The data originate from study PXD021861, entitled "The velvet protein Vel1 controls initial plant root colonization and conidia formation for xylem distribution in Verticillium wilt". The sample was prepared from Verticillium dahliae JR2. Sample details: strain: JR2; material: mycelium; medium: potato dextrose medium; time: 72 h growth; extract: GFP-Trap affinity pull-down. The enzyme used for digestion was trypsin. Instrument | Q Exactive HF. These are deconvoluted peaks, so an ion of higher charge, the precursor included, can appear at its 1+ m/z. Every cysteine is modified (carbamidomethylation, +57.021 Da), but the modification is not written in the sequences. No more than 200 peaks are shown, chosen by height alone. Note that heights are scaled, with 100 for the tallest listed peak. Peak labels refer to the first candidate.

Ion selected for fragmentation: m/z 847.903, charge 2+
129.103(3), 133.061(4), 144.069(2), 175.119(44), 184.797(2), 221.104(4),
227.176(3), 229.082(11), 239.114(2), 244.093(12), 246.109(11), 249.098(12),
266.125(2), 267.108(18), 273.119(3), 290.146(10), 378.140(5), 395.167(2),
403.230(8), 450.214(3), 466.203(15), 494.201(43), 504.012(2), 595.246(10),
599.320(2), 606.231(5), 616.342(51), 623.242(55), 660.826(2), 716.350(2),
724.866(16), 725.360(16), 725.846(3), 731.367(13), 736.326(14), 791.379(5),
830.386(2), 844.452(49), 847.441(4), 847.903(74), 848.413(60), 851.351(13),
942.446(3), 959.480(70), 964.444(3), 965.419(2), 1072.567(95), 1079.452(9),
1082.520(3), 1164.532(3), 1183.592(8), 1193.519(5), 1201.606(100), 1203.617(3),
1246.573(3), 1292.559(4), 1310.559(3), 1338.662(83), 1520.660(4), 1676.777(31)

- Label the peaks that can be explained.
  175.119 = y1, 290.146 = y2, 403.230 = y3, 616.342 = y5, 731.367 = y6, 844.452 = y7, 959.480 = y8, 1072.567 = y9, 1201.606 = y10, 1338.662 = y11, 791.379 = y13²⁺, 229.082 = b2, 494.201 = b4, 623.242 = b5, 736.326 = b6, 851.351 = b7, 964.444 = b8, 273.119 = y2-NH3, 599.320 = y5-NH3, 942.446 = y8-NH3, 1183.592 = y10-H2O, 660.826 = y11-H2O²⁺, 724.866 = y12-H2O²⁺, 466.203 = a4, 595.246 = a5, 847.903 = precursor²⁺, 239.114 = internal HE-CO, 244.093 = internal DQ, 249.098 = internal HE-H2O, 266.125 = internal QH, 267.108 = internal HE, 395.167 = internal QHE

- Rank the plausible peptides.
  [+42.0106]-ADQHEIDLDNVIDR
Estimated confidence: 0.99

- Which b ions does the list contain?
  b2, b4, b5, b6, b7 and b8.

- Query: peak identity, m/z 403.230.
  The peak at m/z 403.230 belongs to y3, i.e. the last 3 residues (IDR), charge 1+.